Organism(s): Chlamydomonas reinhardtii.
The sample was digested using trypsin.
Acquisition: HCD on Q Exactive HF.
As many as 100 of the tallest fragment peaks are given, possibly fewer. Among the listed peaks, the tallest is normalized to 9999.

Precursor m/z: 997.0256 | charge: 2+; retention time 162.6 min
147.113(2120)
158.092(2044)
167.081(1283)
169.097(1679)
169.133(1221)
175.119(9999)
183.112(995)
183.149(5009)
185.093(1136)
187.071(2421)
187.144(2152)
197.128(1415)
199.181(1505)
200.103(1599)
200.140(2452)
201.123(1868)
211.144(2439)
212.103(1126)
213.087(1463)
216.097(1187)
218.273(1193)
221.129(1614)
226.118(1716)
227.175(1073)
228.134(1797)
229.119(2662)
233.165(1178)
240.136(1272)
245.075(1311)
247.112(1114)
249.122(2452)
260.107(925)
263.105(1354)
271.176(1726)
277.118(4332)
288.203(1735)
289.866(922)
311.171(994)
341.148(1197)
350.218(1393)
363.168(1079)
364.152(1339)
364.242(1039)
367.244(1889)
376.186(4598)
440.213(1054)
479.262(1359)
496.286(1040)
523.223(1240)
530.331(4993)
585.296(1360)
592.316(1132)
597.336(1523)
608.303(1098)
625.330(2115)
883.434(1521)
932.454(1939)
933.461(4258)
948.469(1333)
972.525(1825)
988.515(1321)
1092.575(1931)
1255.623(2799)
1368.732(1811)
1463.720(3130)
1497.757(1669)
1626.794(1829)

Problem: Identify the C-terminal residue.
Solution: Arginine (R).

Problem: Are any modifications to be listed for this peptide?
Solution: No, nothing to report.

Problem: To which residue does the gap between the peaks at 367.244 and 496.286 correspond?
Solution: The distance between the peaks is 129.042, which fits the residue mass of glutamate (E), 129.043.

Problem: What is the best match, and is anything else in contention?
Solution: PIREELYAQTFDELIR
Probability: 0.99

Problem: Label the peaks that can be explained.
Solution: y1-NH3 = 158.092 | y1 = 175.119 | a2 = 183.149 | internal LI-CO = 199.181 | internal AQ = 200.103 | b2 = 211.144 | internal TF-CO = 221.129 | internal LI = 227.175 | internal DE = 245.075 | internal TF = 249.122 | internal FD = 263.105 | y2-NH3 = 271.176 | y2 = 288.203 | b3-NH3 = 350.218 | internal YAQ = 363.168 | internal TFD = 364.152 | b3 = 367.244 | b4-NH3 = 479.262 | b4 = 496.286 | y4 = 530.331 | b10-H2O(2+) = 592.316 | a5 = 597.336 | b5-NH3 = 608.303 | b5 = 625.330 | y14-NH3(2+) = 883.434 | b8 = 972.525 | p-NH3(2+) = 988.515 | y9 = 1092.575 | y10 = 1255.623 | y11 = 1368.732 | b12 = 1463.720 | y12 = 1497.757 | y13 = 1626.794

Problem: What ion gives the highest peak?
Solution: mz=175.119; ion=y1; description=the last residue (R), charge 1+